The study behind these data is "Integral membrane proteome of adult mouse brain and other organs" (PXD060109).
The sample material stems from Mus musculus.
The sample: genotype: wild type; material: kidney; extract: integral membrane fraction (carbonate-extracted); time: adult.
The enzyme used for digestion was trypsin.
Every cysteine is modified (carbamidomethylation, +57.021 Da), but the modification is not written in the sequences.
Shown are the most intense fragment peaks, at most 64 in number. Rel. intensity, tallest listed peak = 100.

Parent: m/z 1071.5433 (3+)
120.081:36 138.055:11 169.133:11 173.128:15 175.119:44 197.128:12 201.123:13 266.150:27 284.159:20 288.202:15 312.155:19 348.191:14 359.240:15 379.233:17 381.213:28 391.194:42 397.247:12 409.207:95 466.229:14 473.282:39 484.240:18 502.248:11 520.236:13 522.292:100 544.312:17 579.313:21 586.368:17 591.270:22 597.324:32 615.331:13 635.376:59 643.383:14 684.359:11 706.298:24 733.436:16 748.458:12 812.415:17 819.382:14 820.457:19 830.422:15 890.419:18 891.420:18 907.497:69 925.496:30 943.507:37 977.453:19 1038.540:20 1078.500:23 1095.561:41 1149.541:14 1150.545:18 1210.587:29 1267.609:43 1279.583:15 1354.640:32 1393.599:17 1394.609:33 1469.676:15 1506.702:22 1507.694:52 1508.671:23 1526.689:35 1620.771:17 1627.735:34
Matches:
* ETVATLSQIPVSIFVTGDSGN[Deamidated]GMSSFINALR, 0.99
Modifications: deamidation on N21
Molecular formula: C140H226N36O48S
Theoretical neutral mass: 3211.6071 Da
Precursor error: +0.3 ppm
Bonds covered: 19 of 30
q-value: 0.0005
Measured neutral mass: 3211.608 Da
What each peak is:
120.081 36 immonium F
138.055 11 unassigned
169.133 11 int PV-CO
173.128 15 int TV-CO
175.119 44 y1
197.128 12 int PV
201.123 13 int TV
266.150 27 int PVS-H2O
284.159 20 int PVS
288.202 15 y2
312.155 19 b3-H2O
348.191 14 int SIF
359.240 15 y3
379.233 17 unassigned
381.213 28 unassigned
391.194 42 unassigned
397.247 12 unassigned
409.207 95 unassigned
466.229 14 unassigned
473.282 39 y4
484.240 18 b5-H2O
502.248 11 b5
520.236 13 unassigned
522.292 100 unassigned
544.312 17 int PVSIF
579.313 21 unassigned
586.368 17 y5
591.270 22 unassigned
597.324 32 b6-H2O
615.331 13 b6
635.376 59 unassigned
643.383 14 int PVSIFV
684.359 11 b7-H2O
706.298 24 unassigned
733.436 16 y6
748.458 12 unassigned
812.415 17 b8-H2O
819.382 14 unassigned
820.457 19 unassigned
830.422 15 b8
890.419 18 unassigned
891.420 18 unassigned
907.497 69 y8
925.496 30 b9-H2O
943.507 37 b9
977.453 19 unassigned
1038.540 20 y9
1078.500 23 unassigned
1095.561 41 y10
1149.541 14 unassigned
1150.545 18 unassigned
1210.587 29 y11
1267.609 43 y12
1279.583 15 unassigned
1354.640 32 y13
1393.599 17 unassigned
1394.609 33 unassigned
1469.676 15 y14
1506.702 22 unassigned
1507.694 52 unassigned
1508.671 23 y15-H2O
1526.689 35 y15
1620.771 17 unassigned
1627.735 34 y16